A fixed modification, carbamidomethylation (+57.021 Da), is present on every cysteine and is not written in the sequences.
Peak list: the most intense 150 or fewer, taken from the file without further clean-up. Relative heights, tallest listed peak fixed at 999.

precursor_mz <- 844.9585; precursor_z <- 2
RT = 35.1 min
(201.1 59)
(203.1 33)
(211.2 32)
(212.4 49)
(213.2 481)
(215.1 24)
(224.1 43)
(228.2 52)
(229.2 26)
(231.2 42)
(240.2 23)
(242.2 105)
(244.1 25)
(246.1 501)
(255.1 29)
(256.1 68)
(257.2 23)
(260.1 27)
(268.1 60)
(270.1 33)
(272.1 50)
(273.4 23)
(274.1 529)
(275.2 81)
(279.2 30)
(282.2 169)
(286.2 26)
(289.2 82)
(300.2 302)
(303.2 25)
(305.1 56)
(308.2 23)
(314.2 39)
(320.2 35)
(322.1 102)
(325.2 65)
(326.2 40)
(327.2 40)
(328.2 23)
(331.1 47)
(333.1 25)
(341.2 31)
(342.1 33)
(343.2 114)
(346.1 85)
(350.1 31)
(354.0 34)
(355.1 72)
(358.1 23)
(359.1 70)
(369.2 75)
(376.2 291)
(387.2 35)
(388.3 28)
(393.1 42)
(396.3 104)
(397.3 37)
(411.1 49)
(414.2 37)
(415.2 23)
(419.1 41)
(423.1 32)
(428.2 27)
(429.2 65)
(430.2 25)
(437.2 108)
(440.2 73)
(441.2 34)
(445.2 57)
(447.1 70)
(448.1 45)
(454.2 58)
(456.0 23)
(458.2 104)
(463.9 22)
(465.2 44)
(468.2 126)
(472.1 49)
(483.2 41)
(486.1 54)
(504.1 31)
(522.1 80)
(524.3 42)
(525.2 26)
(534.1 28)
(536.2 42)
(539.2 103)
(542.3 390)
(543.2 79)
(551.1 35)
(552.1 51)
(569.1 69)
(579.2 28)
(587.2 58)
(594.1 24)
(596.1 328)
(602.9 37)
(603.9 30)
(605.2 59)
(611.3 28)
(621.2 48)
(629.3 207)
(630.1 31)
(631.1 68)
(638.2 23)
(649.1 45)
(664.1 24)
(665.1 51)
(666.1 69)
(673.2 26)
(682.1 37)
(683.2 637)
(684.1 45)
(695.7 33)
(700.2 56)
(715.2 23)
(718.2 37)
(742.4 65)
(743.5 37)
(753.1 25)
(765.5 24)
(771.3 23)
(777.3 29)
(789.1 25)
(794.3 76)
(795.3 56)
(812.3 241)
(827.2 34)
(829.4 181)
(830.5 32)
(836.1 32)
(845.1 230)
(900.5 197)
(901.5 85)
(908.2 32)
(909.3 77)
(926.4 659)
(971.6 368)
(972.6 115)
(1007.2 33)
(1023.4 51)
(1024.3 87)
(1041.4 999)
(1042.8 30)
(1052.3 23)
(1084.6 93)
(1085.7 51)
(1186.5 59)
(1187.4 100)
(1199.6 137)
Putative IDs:
1. GTTTEDIAASISPGLKK [high, 99%]
Formula: C72H125N19O27; Precursor error: +1.9 ppm; Explained intensity: 23%; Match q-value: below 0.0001
Ion assignments: 242.2 is b3-H2O, 260.1 is b3, 275.2 is y2, 333.1 is a4, 343.2 is b4-H2O, 428.2 is y4-NH3, 445.2 is y4, 472.1 is b5-H2O, 524.3 is y5-H2O, 542.3 is y5, 543.2 is y5+i, 587.2 is b6-H2O, 605.2 is b6, 611.3 is y6-H2O, 629.3 is y6, 630.1 is y6+i, 700.2 is b7-H2O, 718.2 is b7, 742.4 is y7, 743.5 is y7+i, 771.3 is b8-H2O, 812.3 is y8-NH3, 829.4 is y8, 830.5 is y8+i, 900.5 is y9, 901.5 is y9+i, 971.6 is y10, 972.6 is y10+i, 1084.6 is y11, 1085.7 is y11+i, 1199.6 is y12

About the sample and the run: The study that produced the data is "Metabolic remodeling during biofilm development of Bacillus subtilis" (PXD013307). Species sampled: Bacillus subtilis subsp. subtilis NCIB 3610 = ATCC 6051 = DSM 10. Recorded for this sample: strain: NCIB 3610; material: pellicle biofilm cells; time: 28 h. The protein sample was treated with trypsin for digestion. Method used for fragmentation: HCD. Expect fragment mass errors of up to 0.5 m/z.